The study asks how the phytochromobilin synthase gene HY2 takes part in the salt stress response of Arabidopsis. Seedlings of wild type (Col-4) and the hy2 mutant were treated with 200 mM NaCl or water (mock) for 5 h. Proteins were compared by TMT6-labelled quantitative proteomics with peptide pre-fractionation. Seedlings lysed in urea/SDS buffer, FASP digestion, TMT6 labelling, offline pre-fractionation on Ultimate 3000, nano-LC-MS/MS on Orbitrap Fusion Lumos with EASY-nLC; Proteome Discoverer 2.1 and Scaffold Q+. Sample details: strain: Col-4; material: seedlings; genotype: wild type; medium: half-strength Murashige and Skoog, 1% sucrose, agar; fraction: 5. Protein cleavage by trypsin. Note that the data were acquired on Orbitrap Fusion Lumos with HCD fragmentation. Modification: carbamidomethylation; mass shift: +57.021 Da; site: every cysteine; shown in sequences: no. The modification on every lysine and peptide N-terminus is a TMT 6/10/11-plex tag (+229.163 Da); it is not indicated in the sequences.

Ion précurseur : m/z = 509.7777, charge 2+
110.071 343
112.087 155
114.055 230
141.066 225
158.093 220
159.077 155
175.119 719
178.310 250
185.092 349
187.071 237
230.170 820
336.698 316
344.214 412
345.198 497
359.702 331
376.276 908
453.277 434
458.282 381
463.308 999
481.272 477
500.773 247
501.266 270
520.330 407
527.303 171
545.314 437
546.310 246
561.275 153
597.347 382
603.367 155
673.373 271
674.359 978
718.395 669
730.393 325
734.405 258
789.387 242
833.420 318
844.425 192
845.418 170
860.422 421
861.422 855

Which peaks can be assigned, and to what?
175.119: y1+ +R, 561.275: y5+, 674.359: y6+ +L, 345.198: b1+ +D, 458.282: b2+ +L, 545.314: b3+ +S, 673.373: b4+ +Q, 730.393: b5+ +G, 158.093: y1-NH3+, 527.303: b3-H2O+, 500.773: precursor-H2O++, 501.266: precursor-NH3++, 112.087: imm R-NH3, 230.170: intact tag

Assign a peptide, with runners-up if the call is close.
1. DLSQGNR: very strong, 99%

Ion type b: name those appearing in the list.
b1, b2, b3, b4 and b5.

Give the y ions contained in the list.
y1, y5 and y6.